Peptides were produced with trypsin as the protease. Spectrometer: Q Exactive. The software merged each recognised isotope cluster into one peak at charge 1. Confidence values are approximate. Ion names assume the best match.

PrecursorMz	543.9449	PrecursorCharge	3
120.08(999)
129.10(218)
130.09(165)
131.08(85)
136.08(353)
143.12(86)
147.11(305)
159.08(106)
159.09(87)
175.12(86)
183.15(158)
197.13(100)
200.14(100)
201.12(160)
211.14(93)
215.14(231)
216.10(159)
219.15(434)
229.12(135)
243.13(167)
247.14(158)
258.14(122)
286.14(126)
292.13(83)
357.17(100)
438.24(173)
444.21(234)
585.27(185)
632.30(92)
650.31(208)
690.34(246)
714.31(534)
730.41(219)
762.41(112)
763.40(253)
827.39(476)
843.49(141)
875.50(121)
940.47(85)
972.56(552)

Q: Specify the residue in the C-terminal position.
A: Lysine, symbol K.

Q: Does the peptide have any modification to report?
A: Yes. On the peptide: oxidation on M11.

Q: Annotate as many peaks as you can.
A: 147.11 [y1], 438.24 [y3], 585.27 [y4], 714.31 [y5], 827.39 [y6], 940.47 [y7], 247.14 [b2], 690.34 [b7], 129.10 [y1-18], 130.09 [y1-17], 258.14 [y2-17], 650.31 [y5-64], 763.40 [y6-64], 219.15 [a2], 131.08 [internal SA-28], 159.08 [internal SA], 201.12 [internal LD-28], 215.14 [internal LE-28], 216.10 [internal SAG], 229.12 [internal LD], 243.13 [internal LE], 286.14 [internal GLD], 292.13 [internal YQ], 357.17 [internal AGLD], 120.08 [Imm-F], 136.08 [Imm-Y]

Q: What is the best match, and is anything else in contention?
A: VFSAGLDILEM[Oxidation]YQK [0.99]